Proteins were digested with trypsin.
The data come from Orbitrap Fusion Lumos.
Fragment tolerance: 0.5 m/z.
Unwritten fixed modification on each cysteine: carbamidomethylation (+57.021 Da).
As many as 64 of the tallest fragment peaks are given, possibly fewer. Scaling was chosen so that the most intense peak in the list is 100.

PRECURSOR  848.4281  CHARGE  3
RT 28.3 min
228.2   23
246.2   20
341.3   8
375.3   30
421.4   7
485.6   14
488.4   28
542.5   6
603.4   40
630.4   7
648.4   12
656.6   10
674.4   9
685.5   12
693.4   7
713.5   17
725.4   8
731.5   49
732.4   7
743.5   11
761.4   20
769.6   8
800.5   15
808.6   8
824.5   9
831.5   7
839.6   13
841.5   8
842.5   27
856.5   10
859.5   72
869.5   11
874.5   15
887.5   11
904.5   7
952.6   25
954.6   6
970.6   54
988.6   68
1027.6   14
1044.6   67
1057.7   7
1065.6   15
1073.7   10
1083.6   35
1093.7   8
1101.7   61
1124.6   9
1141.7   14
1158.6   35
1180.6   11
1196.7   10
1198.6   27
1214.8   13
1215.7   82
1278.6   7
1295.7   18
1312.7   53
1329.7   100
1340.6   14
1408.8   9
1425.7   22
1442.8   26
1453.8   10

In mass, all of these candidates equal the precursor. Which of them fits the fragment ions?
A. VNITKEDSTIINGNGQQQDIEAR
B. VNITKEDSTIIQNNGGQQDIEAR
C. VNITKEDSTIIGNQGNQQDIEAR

A - VNITKEDSTIINGNGQQQDIEAR. The counts of b and y ions that match are 20 for A, 16 for B and 18 for C.

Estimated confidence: 99%
Fragment assignments: 246.2: y2 +AR, 375.3: y3 +E, 488.4: y4 +I, 603.4: y5 +D, 731.5: y6 +Q, 859.5: y7 +Q, 1044.6: y9 +GQ, 1158.6: y10 +N, 1215.7: y11 +G, 1329.7: y12 +N, 1442.8: y13 +I, 685.5: b6, 800.5: b7 +D, 887.5: b8 +S, 988.6: b9 +T, 1101.7: b10 +I, 1214.8: b11 +I, 693.4: b13++ +NG, 228.2: y2-H2O, 841.5: y7-H2O, 1027.6: y9-NH3, 1198.6: y11-NH3, 1312.7: y12-NH3, 1425.7: y13-NH3, 769.6: y14-H2O++, 869.5: b8-H2O, 1083.6: b10-H2O, 1196.7: b11-H2O, 1073.7: a10, 970.6: b9-H2O or y8-NH3, 732.4: y6 isotope